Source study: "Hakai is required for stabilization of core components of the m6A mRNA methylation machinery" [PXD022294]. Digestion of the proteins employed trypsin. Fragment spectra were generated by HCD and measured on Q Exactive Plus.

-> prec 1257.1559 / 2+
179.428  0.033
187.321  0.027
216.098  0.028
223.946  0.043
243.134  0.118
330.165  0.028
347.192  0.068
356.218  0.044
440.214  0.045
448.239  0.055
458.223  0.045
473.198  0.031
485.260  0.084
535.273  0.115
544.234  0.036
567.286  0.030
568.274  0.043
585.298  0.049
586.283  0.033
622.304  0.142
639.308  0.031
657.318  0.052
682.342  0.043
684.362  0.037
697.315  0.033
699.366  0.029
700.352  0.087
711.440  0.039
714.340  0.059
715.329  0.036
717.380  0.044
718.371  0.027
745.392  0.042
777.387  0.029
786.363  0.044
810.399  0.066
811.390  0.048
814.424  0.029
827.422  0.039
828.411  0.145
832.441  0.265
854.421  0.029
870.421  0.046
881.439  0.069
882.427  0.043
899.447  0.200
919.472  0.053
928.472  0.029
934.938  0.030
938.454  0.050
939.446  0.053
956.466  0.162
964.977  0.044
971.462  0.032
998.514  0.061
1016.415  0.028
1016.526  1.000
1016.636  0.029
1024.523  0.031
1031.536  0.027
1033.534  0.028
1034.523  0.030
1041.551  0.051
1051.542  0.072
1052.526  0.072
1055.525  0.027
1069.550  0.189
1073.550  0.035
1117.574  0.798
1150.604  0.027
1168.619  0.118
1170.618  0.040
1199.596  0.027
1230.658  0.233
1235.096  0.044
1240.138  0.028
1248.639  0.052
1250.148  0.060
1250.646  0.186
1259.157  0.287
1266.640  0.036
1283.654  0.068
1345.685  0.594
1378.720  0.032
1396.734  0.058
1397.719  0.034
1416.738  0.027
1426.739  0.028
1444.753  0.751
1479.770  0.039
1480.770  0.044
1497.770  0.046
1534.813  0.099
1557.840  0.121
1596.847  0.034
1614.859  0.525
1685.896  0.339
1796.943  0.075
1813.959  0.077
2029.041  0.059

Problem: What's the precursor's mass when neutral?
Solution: A neutral mass of 2512.297 Da follows from (m/z − 1.00728) × 2.

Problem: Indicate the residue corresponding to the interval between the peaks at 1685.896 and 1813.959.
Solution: Spacing 128.063 -> glutamine (Q), residue mass 128.059.

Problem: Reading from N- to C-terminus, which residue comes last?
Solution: It is lysine (K).

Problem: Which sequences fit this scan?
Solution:
#1 LELESQQAGIVDITPSPLSSTAEK - 99%

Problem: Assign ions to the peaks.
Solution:
* 216.098 = int SQ
* 243.134 = b2+
* 330.165 = y3-NH3+
* 347.192 = y3+
* 356.218 = b3+
* 448.239 = y4+
* 458.223 = int LESQ
* 473.198 = int ESQQ
* 485.260 = b4+
* 535.273 = y5+
* 622.304 = y6+
* 682.342 = b6-H2O+
* 700.352 = b6+
* 717.380 = y7-H2O+
* 810.399 = b7-H2O+
* 811.390 = b7-NH3+
* 814.424 = y8-H2O+
* 828.411 = b7+
* 832.441 = y8+
* 881.439 = b8-H2O+
* 882.427 = b8-NH3+
* 899.447 = b8+
* 919.472 = y9+
* 928.472 = a9+
* 938.454 = b9-H2O+
* 939.446 = b9-NH3+
* 956.466 = b9+
* 998.514 = y10-H2O+
* 1016.526 = y10+
* 1041.551 = a10+
* 1051.542 = b10-H2O+
* 1052.526 = b10-NH3+
* 1069.550 = b10+
* 1117.574 = y11+
* 1150.604 = b11-H2O+
* 1168.619 = b11+
* 1230.658 = y12+
* 1248.639 = precursor-NH3++
* 1283.654 = b12+
* 1345.685 = y13+
* 1378.720 = b13-H2O+
* 1396.734 = b13+
* 1426.739 = y14-H2O+
* 1444.753 = y14+
* 1479.770 = b14-H2O+
* 1480.770 = b14-H2O+ iso1
* 1497.770 = b14+
* 1557.840 = y15+
* 1596.847 = y16-H2O+
* 1614.859 = y16+
* 1685.896 = y17+
* 1796.943 = y18-NH3+
* 1813.959 = y18+
* 2029.041 = y20+

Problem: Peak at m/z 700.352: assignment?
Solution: m/z 700.352 is labelled b6+, which refers to the first 6 residues (LELESQ), charge 1+.